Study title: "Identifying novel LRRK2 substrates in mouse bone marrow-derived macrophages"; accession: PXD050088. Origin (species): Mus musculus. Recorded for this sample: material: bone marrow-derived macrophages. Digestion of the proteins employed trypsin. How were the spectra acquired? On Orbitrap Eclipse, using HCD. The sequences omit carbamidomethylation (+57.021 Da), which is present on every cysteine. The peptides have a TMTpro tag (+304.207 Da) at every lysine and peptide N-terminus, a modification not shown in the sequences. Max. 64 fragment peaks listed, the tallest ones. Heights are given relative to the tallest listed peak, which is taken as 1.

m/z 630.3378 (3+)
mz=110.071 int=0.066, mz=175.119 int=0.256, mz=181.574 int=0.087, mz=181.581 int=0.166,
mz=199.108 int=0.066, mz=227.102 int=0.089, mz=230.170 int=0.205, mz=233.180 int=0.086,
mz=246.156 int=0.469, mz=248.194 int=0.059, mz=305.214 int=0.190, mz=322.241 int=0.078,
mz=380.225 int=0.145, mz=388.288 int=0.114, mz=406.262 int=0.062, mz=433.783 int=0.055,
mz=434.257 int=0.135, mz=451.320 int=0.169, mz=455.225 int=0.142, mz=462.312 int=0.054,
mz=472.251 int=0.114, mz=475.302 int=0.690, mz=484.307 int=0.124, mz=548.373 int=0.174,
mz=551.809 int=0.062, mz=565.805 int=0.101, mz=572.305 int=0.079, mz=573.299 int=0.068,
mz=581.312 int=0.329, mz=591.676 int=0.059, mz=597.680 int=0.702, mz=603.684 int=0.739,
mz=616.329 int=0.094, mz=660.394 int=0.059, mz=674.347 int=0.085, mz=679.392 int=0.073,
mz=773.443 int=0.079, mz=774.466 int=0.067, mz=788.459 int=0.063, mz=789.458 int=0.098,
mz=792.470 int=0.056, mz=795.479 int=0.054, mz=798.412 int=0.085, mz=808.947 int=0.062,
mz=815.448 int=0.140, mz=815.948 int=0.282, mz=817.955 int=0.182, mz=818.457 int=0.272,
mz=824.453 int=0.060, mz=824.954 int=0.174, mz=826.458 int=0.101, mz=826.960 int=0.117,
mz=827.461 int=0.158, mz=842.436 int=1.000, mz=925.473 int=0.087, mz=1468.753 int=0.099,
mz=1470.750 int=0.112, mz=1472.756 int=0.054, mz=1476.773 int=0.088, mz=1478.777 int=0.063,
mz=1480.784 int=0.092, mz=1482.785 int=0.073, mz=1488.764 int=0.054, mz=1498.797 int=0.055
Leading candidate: EKT(ph)PATTPEAR
Confidence: 99%
Modified residues: phosphorylation on T3
Calculated mass: 1887.9952 Da
Explained intensity: 44%
Backbone bonds with an ion: 8 of 10
Protein: THO complex subunit 2 (Thoc2, B1AZI6)
Location: 1283-1293
Order not fixed by the main ion series: P4-A5, P8-E9
Peak assignments: 175.12 y1 | 246.16 y2 | 472.25 y4 | 573.30 y5 | 674.35 y6 | 842.44 y8 | 434.26 b1 | 433.78 b2++ | 455.23 y4-NH3 | 925.47 y9-H3PO4 | 679.39 y10-H3PO4++ | 475.30 b3-H3PO4++ | 660.39 b7-H3PO4++ | 773.44 b9-H3PO4++ | 406.26 a1 | 597.68 p-H3PO4+++ | 199.11 internal TP | 227.10 internal PE | 305.21 whole tag